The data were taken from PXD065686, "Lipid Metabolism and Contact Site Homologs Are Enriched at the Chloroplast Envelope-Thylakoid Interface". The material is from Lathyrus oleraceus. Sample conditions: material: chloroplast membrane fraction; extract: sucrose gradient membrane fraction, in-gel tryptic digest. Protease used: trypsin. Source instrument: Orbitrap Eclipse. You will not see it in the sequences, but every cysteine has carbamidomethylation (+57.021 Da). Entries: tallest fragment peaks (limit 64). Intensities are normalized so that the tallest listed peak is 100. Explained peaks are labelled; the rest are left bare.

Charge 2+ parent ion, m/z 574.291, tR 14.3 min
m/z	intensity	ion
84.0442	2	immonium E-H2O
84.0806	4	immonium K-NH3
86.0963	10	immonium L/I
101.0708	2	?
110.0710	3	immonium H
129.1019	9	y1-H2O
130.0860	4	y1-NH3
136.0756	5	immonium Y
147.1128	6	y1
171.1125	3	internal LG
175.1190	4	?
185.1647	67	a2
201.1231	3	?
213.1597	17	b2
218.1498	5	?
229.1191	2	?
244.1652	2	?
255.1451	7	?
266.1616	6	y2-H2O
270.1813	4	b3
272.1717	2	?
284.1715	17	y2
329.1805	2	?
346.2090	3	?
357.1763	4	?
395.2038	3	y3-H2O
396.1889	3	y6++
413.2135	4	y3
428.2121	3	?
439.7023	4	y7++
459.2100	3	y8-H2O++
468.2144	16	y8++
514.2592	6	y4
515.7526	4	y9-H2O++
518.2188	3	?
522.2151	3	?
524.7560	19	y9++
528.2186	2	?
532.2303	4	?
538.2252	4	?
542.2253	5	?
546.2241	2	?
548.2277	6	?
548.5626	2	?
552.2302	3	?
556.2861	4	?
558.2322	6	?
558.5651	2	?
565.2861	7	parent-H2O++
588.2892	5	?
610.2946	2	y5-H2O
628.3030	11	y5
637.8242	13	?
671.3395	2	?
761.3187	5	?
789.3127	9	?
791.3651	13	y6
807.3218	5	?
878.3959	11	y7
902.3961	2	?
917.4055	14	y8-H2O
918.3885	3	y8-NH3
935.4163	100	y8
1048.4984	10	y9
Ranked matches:
1. VLGSYNTEHK	confident, 99%
Formula: C50H78N14O17 | Theoretical neutral mass: 1146.5669 Da | Backbone bonds with an ion: 9 of 9 | From protein: 4a-hydroxytetrahydrobiopterin dehydratase (KIW84_061359, A0A9D4W4U8) | Location: 118-127 | Protein's organism: Pisum sativum | Residues whose order the peaks leave open: none